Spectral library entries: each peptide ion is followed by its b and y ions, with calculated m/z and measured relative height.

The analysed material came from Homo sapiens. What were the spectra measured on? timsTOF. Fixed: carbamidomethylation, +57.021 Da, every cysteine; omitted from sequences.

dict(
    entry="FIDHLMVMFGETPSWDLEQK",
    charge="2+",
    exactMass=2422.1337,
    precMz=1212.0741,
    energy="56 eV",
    mass_to_charge=np.array([1320.612, 1134.547, 1002.489, 987.479, 856.439, 757.370, 513.246]),
    intensity=np.array([2136, 3760, 5469, 2222, 3589, 3503, 10000]),
    ann=["b11", "b9", "y8", "b8", "b7", "b6", "b4"]
)

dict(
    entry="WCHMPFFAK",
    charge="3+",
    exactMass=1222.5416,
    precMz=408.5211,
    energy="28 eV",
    mass_to_charge=np.array([877.439, 740.380, 609.340, 512.287, 484.176, 365.218, 347.117]),
    intensity=np.array([1960, 10000, 3726, 4607, 3628, 4019, 6567]),
    ann=["y7", "y6", "y5", "y4", "b3", "y3", "b2"]
)

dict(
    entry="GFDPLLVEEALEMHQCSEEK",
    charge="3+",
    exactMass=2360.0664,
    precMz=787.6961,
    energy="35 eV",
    mass_to_charge=np.array([1078.996, 1048.419, 1021.482, 972.956, 917.378, 916.414, 859.872, 780.319, 742.413, 652.261, 643.345, 530.261, 320.124]),
    intensity=np.array([4407, 4055, 6226, 3218, 2656, 5454, 6436, 4614, 3428, 5664, 2238, 3845, 10000]),
    ann=["y18++", "y8", "y17++", "y16++", "y7", "y15++", "y14++", "y6", "b7", "y5", "b6", "b5", "b3"]
)